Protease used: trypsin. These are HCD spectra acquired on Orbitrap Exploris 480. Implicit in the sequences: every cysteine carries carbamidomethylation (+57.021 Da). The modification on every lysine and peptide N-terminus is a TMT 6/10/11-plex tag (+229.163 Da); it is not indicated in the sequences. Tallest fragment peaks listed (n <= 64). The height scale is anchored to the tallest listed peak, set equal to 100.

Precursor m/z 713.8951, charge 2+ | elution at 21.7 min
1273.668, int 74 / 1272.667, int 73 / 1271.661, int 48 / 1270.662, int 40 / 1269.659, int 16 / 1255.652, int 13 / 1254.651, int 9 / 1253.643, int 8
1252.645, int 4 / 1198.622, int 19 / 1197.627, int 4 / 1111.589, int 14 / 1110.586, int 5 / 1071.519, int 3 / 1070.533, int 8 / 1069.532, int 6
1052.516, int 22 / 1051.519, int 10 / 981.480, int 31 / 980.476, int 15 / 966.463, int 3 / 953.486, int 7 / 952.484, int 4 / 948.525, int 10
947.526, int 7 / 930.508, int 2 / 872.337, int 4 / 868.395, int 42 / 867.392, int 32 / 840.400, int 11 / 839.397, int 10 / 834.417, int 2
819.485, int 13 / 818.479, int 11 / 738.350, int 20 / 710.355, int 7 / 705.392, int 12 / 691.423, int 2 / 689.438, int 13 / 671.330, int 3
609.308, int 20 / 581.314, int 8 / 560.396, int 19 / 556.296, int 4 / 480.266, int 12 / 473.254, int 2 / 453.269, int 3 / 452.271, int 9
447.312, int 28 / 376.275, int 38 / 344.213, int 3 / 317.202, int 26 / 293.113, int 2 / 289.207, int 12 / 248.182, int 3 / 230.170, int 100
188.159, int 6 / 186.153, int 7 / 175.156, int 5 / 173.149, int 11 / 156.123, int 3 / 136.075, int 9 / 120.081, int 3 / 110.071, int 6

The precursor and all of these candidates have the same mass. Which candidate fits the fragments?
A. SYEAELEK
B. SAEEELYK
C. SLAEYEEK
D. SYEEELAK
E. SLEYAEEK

SYEEELAK, listed as D.

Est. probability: 99%
Peak annotations: y(1) +K 376.275, y(2) +A 447.312, y(3) +L 560.396, y(4) +E 689.438, y(5) +E 818.479, y(6) +E 947.526, y(7) +Y 1110.586, b(1) +S 317.202, b(2) +Y 480.266, b(3) +E 609.308, b(4) +E 738.350, b(5) +E 867.392, b(6) +L 980.476, b(7) +A 1051.519, a(1) 289.207, a(2) 452.271, a(3) 581.314, a(4) 710.355, a(5) 839.397, a(6) 952.484, imm Y 136.075, tag ion 230.170